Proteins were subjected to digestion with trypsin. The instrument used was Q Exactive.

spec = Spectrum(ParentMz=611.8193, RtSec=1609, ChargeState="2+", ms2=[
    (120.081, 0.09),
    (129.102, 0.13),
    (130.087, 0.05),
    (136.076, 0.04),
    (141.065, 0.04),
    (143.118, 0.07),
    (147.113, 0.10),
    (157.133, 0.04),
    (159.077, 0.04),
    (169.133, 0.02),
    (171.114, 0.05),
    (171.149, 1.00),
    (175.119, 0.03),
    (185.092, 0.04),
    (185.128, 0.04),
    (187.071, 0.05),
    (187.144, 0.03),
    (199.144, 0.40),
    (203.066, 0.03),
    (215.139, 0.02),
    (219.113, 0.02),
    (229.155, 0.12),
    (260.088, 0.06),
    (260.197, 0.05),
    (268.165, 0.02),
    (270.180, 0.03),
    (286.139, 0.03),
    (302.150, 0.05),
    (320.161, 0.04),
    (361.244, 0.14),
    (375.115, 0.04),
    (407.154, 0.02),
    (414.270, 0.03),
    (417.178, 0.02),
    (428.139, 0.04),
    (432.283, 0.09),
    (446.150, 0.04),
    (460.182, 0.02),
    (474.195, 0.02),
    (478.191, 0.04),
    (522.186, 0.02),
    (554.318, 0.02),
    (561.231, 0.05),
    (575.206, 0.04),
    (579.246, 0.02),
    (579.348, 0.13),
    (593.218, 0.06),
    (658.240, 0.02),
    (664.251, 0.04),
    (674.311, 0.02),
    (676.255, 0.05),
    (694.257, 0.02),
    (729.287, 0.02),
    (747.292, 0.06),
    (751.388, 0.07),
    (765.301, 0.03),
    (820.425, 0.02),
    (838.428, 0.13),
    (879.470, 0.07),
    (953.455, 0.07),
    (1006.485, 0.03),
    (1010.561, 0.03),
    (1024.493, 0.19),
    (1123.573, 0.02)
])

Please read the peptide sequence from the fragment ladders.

Precursor m/z = 611.8193, charge = 2+, neutral mass = 1221.624 Da.

For the y series, read from the C-terminus and start from water plus a proton (19.018):
y1 147.113: +128.095 = K
y2 260.197: +113.084 = L/I
y3 361.244: +101.047 = T
y4 432.283: +71.039 = A
y5 579.348: +147.065 = F
y 838.428: +259.080 = a gap, perhaps M + Q
y 953.455: +115.027 = D
y 1024.493: +71.038 = A
y 1123.573: +99.080 = V
From the last y ion up to MH+: 99.06 = V

b ions in order from the N-terminus, measured from a proton (1.007):
b2 199.144: +198.137 = maybe V + V
b3 270.180: +71.036 = A

Reading, N- to C-terminus: VVAD[gap 259.080]FATLK (unresolved stretches are given as masses). Any L could be I.

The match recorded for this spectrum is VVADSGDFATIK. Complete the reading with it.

The gap of 259.080 is SGD, calculated 259.080.
The whole peptide comes to 1221.624 Da, against 1221.624 measured.

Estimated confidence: firm
Interpreted peaks:
- 147.113: y1
- 260.197: y2
- 361.244: y3
- 432.283: y4
- 579.348: y5
- 838.428: y8
- 953.455: y9
- 1024.493: y10
- 1123.573: y11
- 199.144: b2
- 270.180: b3
- 129.102: y1-H2O
- 130.087: y1-NH3
- 414.270: y4-H2O
- 820.425: y8-H2O
- 1006.485: y10-H2O
- 171.149: a2
- 143.118: int. VA-CO
- 159.077: int. AD-CO
- 171.114: int. VA
- 187.071: int. AD
- 187.144: int. TI-CO
- 203.066: int. DS
- 215.139: int. TI
- 219.113: int. FA
- 260.088: int. DSG
- 286.139: int. VAD
- 302.150: int. FAT-H2O
- 320.161: int. FAT
- 375.115: int. DSGD
- 407.154: int. SGDF
- 120.081: F immonium